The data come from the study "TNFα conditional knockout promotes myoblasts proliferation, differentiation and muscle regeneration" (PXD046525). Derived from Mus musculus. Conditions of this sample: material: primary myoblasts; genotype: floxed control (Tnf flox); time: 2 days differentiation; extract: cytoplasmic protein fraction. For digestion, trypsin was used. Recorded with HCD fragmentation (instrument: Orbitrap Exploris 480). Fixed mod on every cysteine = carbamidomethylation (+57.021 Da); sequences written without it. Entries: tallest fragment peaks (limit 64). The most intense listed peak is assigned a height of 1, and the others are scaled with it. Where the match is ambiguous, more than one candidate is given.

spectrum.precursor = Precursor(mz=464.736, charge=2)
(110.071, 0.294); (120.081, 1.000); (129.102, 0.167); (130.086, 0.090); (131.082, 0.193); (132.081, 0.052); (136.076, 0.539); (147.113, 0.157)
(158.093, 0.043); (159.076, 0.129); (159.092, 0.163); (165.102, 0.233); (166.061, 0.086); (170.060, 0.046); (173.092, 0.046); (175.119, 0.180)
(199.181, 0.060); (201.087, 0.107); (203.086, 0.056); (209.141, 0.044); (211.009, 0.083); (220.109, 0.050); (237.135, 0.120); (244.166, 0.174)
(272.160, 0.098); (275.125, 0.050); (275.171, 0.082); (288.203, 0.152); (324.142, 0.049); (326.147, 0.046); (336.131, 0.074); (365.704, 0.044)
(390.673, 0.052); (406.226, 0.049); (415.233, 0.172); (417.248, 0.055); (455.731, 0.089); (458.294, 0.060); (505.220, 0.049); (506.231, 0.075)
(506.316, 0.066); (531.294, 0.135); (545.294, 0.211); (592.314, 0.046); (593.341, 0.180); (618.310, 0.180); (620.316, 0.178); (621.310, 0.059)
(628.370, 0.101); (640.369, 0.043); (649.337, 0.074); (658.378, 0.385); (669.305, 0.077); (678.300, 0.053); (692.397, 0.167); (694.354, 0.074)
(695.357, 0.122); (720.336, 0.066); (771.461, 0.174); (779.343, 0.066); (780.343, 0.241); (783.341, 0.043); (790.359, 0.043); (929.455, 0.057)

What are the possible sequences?
(-17.03)-QSHSALFR - 99%

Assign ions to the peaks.
175.119  y1
593.341  y5
365.704  y6²⁺
336.131  b3
158.093  y1-NH3
455.731  p-H2O²⁺
110.071  imm H
120.081  imm F
Another precursor seems to contribute: SAILEATPK (2+, m/z 465.27): y1 147.113, b2 159.076, y2 244.166, b3 272.160, y5 545.294, y6 658.378, y7 771.461